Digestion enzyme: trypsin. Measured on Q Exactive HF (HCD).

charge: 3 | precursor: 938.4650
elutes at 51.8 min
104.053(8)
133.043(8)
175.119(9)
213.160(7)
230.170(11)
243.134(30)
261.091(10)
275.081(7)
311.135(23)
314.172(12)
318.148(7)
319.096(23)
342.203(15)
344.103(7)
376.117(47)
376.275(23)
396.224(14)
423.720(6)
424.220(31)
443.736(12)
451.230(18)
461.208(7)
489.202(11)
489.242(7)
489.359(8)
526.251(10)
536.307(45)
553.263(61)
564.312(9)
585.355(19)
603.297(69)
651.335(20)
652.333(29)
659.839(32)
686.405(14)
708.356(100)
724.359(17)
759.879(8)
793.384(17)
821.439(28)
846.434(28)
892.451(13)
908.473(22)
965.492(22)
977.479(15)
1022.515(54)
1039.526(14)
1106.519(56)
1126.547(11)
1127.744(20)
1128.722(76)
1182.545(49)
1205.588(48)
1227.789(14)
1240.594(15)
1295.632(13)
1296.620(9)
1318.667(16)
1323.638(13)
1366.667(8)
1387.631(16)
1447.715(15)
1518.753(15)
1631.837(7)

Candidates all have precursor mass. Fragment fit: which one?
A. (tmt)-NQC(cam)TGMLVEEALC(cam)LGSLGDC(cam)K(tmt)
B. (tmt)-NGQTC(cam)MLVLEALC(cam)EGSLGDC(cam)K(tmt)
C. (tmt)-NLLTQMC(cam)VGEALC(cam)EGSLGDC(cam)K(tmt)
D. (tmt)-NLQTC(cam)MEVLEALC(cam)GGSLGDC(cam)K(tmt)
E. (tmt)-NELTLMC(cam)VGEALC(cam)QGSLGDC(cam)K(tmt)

D, which is (tmt)-NLQTC(cam)MEVLEALC(cam)GGSLGDC(cam)K(tmt).

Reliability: 99%
Ion assignments: M immonium at 104.053; C(cam) immonium at 133.043; int VL at 213.160; intact tag at 230.170; int LE at 243.134; int ME at 261.091; int C(cam)GG at 275.081; int LEA at 314.172; int EVL at 342.203; y1 at 376.275; y2 at 536.307; b3 at 585.355; y3 at 651.335; b4 at 686.405; y4 at 708.356; y5 at 821.439; b5 at 846.434; y6 at 908.473; y7 at 965.492; b6 at 977.479; y8 at 1022.515; b7 at 1106.519; y9 at 1182.545; b8 at 1205.588; y10 at 1295.632; b9 at 1318.667; y11 at 1366.667; b10 at 1447.715; b11 at 1518.753; b12 at 1631.837